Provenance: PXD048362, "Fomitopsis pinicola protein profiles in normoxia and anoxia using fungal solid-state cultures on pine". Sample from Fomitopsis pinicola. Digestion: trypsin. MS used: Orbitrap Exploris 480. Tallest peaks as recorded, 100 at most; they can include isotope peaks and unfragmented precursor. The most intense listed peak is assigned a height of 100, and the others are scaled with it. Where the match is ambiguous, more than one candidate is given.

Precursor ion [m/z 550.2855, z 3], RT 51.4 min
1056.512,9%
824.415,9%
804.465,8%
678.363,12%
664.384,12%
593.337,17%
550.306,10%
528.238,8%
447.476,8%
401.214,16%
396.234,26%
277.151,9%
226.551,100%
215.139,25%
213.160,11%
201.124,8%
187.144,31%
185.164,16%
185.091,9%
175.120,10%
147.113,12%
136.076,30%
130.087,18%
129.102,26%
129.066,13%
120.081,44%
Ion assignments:
120.081 F immonium
396.234 b4
593.337 y5
678.363 b7
664.384 y6
175.120 y1
1056.512 b10
824.415 y7
Candidate peptides:
1. RAPAPQGFC[Carbamidomethyl]AGFTLR	high, 90%
Chemical formula: C73H113N23O19S
Explained intensity: 28%
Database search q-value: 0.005
From protein: Heme peroxidase (FOMPIDRAFT_1052690, S8DVE2)
Order not shown by the fragments: R1-A4, P5-G7, G11-L14